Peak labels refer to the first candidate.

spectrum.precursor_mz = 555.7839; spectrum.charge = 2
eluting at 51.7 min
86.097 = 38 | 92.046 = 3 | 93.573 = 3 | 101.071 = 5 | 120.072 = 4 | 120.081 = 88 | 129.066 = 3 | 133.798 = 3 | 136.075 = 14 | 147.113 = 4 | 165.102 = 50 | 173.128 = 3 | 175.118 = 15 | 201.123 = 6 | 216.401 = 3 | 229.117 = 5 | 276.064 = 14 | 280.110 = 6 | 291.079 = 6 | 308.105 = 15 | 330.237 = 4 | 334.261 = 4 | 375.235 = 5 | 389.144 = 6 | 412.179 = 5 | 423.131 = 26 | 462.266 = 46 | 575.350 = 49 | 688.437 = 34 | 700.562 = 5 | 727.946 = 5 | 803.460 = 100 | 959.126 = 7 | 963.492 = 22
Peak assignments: y1 (175.118), y3 (375.235), y4 (462.266), y5 (575.350), y6 (688.437), y7 (803.460), y8 (963.492), b2 (308.105), b3 (423.131), a2 (280.110), IS-CO internal (173.128), IS internal (201.123), DL internal (229.117), C(cam)D internal (276.064), Imm-L/I (86.097), Imm-F (120.081)
Proposed peptide: FC(cam)DLISVTR
Reliability: 99%
Calculated monoisotopic mass: 1109.5539 Da | Backbone bonds with an ion: 7 of 8 | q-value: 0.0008 | Order not shown by the fragments: V7-T8

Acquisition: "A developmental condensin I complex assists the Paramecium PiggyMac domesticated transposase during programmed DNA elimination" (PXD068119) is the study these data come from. Species of origin: Paramecium tetraurelia. Peptides were generated by digestion with trypsin. Source instrument: timsTOF Pro 2.